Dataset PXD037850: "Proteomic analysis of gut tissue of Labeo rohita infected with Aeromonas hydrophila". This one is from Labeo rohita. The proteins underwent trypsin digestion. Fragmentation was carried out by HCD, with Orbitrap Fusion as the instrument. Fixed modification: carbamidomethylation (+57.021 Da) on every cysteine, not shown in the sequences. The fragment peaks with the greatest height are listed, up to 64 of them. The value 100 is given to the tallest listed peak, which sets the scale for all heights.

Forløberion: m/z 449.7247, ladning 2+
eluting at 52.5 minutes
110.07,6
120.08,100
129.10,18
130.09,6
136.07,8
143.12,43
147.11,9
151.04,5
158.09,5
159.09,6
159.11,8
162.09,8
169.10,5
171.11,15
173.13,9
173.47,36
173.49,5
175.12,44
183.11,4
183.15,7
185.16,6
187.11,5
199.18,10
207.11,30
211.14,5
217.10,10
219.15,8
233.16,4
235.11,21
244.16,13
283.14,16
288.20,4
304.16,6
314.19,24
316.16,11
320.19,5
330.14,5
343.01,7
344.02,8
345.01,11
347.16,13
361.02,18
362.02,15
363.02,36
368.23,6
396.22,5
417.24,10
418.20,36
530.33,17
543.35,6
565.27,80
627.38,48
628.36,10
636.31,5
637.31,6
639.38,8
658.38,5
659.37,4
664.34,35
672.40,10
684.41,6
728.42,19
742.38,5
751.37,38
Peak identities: 175.12 [y1] | 347.16 [y3] | 418.20 [y4] | 565.27 [y5] | 283.14 [y5²⁺] | 664.34 [y6] | 751.37 [y7] | 235.11 [b2] | 158.09 [y1-NH3] | 330.14 [y3-NH3] | 217.10 [b2-H2O] | 316.16 [b3-H2O] | 207.11 [a2] | 159.11 [internal SV-CO] | 169.10 [internal SV-H2O] | 187.11 [internal SV] | 120.08 [F immonium]
Best match: FSVFAGDR
Confidence: high
Mods: none; Formula: C41H59N11O12; Share of listed intensity explained: 46%; Bond coverage: 6 of 7